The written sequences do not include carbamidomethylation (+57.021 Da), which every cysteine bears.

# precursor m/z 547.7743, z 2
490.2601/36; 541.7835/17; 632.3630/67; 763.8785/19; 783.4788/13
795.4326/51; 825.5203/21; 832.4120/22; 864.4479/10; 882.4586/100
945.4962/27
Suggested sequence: DPSYSLDGLK
Certainty: probable, 90%
Lower-ranked matches: nothing close
Mods: none; Monoisotopic mass: 1093.5292 Da; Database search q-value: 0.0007; Measured neutral mass: 1093.534 Da
Peak assignments: 490.2601: y9^2, 632.3630: y6, 795.4326: y7, 864.4479: y8-H2O, 882.4586: y8

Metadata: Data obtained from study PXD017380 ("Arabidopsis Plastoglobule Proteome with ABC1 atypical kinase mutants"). The sample was taken from Arabidopsis thaliana. Experimental condition: strain: Col-0; time: 2.5 weeks growth; medium: soil, 16 hour photoperiod. Protein digestion was performed with trypsin. For these measurements the instrument was Q Exactive.